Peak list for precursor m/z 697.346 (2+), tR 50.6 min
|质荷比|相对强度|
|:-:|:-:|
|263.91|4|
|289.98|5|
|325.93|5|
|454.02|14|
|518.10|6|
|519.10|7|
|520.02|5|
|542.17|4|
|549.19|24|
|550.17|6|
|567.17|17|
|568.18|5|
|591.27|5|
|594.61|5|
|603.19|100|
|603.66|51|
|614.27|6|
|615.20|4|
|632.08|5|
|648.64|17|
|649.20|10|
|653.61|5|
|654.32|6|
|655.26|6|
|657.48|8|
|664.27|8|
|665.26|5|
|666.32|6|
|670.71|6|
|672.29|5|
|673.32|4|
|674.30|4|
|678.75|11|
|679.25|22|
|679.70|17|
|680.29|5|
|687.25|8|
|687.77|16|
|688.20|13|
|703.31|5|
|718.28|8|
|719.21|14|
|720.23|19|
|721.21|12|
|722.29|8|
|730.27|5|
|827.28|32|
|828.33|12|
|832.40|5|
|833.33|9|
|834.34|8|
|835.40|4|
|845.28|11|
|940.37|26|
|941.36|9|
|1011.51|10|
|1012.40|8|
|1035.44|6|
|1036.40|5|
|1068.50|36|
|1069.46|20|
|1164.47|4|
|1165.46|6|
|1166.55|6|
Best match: STHGAIYDFINR
Confidence: very strong, 99%
Modified residues: none
Chemical formula: C62H92N18O19
Theoretical neutral mass: 1392.6786 Da
Observed mass: 1392.677 Da
Peak assignments:
mz,ion
325.93,b3
454.02,b5
549.19,y4
550.17,y4 isotope
567.17,b6
568.18,b6 isotope
603.19,y10++
664.27,y5
688.20,precursor-H2O++
730.27,b7
827.28,y6
828.33,y6 isotope
845.28,b8
940.37,y7
941.36,y7 isotope
1011.51,y8
1012.40,y8 isotope
1068.50,y9
1069.46,y9 isotope

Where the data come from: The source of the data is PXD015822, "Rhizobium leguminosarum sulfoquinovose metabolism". Organism(s): Rhizobium cf. leguminosarum. Experimental condition: material: whole cell lysate; treatment: sulfoquinovose. Proteolysis: trypsin. Setup: LTQ Orbitrap Elite, CID. The fragment scans are low resolution (about ±0.5 m/z).